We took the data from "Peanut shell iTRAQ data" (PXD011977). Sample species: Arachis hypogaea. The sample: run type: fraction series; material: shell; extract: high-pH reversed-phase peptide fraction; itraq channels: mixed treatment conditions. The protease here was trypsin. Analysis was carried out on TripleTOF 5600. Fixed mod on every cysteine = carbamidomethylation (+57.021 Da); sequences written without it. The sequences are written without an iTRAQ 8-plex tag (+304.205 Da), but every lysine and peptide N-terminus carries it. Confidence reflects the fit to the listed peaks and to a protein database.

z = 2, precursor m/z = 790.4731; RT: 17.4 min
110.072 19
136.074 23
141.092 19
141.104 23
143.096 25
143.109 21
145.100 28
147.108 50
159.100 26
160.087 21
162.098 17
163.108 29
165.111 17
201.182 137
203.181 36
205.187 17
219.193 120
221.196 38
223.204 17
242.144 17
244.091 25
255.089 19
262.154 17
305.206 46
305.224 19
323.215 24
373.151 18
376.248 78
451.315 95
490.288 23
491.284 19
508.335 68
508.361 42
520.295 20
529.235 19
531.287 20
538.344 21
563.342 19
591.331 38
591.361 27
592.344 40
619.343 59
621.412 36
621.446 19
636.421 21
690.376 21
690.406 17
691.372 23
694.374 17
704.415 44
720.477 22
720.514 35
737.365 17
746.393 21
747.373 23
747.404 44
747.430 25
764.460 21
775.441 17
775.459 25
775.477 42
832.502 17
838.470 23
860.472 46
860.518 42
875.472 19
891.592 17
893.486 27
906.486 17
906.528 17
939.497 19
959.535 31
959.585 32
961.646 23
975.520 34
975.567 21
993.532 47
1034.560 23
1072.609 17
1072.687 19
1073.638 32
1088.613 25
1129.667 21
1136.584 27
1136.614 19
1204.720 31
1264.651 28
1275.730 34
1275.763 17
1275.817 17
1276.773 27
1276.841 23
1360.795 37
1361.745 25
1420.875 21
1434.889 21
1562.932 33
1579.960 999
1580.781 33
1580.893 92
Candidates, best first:
1) ANEAGIVLGK - confident, 99%
Mods: only the fixed ones
Calculated mass: 1578.9555 Da
Mass error: -15.1 ppm
Bonds covered: 9 of 9
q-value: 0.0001
Observed mass: 1578.932 Da
Residues whose order the peaks leave open: none
Peaks accounted for:
* 376.25 = b1
* 451.32 = y1
* 490.29 = b2
* 508.34 = y2
* 591.33 = a3
* 619.34 = b3
* 621.41 = y3
* 690.38 = b4
* 747.40 = b5
* 860.47 = b6
* 959.54 = b7
* 961.65 = y7
* 1072.69 = y8-H2O
* 1073.64 = y8-NH3
* 1129.67 = b9
* 1204.72 = y9
* 1579.96 = precursor